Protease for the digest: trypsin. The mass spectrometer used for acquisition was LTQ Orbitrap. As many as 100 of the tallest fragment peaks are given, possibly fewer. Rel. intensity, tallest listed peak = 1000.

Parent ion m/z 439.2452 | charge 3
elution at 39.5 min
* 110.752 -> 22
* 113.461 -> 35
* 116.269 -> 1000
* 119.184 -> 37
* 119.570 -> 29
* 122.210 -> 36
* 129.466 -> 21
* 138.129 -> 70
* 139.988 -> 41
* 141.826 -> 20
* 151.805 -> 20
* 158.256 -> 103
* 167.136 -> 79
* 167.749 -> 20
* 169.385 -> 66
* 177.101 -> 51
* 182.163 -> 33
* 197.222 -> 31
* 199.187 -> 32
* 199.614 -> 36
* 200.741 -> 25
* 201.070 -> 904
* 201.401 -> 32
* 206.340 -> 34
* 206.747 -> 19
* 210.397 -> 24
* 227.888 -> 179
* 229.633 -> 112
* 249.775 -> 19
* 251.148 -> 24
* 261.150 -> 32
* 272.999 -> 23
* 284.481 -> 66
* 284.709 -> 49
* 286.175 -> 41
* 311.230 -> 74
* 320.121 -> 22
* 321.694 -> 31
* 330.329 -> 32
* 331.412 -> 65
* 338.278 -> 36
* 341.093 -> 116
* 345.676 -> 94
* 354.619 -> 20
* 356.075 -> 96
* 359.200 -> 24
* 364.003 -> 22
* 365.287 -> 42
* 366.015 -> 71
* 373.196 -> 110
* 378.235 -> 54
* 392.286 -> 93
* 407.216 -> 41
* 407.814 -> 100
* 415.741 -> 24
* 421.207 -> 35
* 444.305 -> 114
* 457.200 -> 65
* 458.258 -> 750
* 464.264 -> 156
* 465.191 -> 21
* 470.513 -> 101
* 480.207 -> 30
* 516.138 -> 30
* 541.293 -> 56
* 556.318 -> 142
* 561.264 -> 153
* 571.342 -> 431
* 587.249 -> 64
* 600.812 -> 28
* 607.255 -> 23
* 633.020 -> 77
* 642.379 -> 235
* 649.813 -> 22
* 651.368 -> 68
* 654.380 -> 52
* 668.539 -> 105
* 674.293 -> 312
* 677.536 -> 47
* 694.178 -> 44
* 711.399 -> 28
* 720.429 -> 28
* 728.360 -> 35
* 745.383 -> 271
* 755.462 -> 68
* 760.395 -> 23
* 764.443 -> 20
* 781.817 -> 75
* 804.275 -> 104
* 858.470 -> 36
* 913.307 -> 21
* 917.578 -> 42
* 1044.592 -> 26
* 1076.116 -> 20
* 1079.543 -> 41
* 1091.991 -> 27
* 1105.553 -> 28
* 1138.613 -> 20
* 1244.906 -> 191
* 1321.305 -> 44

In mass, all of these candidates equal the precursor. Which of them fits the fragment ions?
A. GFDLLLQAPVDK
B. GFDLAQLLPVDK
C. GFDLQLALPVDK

Answer: C

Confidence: firm, 99%
Peak annotations:
  177.101 a2
  229.633 y4^2
  286.175 y5^2
  320.121 b3
  321.694 y6^2
  378.235 y7^2
  458.258 y4
  556.318 y10^2
  561.264 b5
  571.342 y5
  642.379 y6
  728.360 b7-17
  745.383 b7
  755.462 y7
  858.470 b8